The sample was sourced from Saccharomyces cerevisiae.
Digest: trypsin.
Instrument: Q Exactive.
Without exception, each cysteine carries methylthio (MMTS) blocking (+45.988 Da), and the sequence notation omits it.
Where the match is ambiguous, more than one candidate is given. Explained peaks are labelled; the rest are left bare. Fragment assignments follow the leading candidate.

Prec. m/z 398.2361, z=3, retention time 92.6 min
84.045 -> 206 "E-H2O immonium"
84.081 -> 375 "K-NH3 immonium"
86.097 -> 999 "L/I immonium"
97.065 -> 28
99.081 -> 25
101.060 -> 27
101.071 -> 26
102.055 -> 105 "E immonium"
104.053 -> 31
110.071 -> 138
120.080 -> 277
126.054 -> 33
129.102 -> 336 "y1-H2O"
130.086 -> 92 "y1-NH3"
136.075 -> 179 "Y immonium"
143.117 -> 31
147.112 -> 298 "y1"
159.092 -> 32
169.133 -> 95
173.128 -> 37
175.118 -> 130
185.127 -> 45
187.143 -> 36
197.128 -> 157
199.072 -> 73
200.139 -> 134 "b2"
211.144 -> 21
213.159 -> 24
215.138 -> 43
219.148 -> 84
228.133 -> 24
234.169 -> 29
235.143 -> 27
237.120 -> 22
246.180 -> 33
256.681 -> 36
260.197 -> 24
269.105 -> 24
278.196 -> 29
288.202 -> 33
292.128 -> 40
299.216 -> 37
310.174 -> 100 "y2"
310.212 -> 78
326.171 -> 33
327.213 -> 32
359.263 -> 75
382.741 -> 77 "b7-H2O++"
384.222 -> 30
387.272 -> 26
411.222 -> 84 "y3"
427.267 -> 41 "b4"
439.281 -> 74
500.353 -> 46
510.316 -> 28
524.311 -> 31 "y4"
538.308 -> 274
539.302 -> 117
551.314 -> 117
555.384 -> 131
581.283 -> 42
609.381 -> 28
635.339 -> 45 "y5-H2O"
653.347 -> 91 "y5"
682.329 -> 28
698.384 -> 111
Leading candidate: AKNLLELTYK
ID confidence: 0.99
Modified residues: none
Elemental formula: C55H93N13O16
Monoisotopic mass: 1191.6863 Da
Precursor error: +0.1 ppm
Intensity explained: 51%
Species: Saccharomyces cerevisiae
Observed mass: 1191.686 Da
Order taken from the database: A1-K2, N3-L4